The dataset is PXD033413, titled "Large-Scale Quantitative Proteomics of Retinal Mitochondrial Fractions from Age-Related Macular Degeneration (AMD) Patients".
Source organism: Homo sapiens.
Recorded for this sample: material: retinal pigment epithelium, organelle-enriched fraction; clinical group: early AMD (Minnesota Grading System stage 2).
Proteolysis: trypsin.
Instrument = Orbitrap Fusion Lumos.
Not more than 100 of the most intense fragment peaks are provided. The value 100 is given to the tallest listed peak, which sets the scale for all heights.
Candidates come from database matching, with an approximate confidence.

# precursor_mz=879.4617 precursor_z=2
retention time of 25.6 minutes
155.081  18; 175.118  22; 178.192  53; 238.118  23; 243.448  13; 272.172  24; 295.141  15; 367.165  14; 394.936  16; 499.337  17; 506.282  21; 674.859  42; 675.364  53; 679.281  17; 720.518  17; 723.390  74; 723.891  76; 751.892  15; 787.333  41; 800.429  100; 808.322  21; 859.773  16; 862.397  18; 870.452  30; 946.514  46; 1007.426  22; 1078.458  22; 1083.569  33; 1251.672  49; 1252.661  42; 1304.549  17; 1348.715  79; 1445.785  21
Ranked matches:
* GTPGPPPAHGAALQPHPR - 99%
Theoretical neutral mass: 1756.9121 Da; Mass error: -1.9 ppm; Bonds covered: 11 of 17; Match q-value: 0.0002; Protein: Thyroid receptor-interacting protein 6 (TRIP6, Q15654); Residues: 26-43; Protein's organism: Homo sapiens
Peak assignments: 155.08 [int PG] | 175.12 [y1] | 238.12 [b3-18] | 272.17 [y2] | 295.14 [b4-18] | 506.28 [y4] | 674.86 [y13^2+] | 675.36 [b15^2+] | 723.39 [y14^2+] | 723.89 [y14^2+ isotope] | 751.89 [y15^2+] | 800.43 [y16^2+] | 870.45 [p-18^2+] | 946.51 [y9] | 1083.57 [y10] | 1251.67 [y12] | 1252.66 [b14] | 1348.72 [y13] | 1445.79 [y14]